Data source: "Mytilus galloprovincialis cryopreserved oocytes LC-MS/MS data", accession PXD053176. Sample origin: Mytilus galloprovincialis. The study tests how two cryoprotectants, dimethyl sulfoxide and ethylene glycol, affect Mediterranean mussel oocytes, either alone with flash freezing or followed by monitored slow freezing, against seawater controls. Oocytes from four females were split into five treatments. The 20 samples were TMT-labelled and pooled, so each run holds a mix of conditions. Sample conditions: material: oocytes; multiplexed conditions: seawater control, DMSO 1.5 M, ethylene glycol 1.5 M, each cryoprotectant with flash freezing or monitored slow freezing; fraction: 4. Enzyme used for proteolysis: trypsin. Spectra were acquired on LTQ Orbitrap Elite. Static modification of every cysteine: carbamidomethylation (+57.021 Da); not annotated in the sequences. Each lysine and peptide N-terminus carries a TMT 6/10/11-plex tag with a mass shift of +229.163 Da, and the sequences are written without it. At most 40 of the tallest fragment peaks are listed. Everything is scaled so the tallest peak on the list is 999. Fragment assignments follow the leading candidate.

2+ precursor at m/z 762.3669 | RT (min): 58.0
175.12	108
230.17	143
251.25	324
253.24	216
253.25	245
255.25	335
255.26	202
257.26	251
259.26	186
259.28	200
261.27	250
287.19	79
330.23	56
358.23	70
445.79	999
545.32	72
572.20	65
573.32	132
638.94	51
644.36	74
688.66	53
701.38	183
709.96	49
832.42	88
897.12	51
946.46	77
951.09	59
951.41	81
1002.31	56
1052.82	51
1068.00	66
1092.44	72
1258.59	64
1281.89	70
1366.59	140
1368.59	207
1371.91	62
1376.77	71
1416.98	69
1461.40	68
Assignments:
y_1+ +R 175.12
y_9+ 951.41
b_1+ +G 287.19
b_2+ +A 358.23
b_4+ +SQ 573.32
b_5+ +A 644.36
b_6+ +G 701.38
b_7+ +M 832.42
b_8+ +N 946.46
a_2+ 330.23
a_4+ 545.32
intact tag 230.17
Proposed peptide: GASQAGMNMGNTR
Estimated probability: 0.99
Modifications: only the fixed ones
Elemental formula: C56[13C]4H103N20[15N]O21S2
Error: +0.6 ppm
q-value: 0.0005
From protein: Transgelin (MGAL_10B074503, A0A8B6CWL2)
Location: 177-189
Organism: Mytilus galloprovincialis
Order not fixed by the main ion series: S3-Q4, M9-T12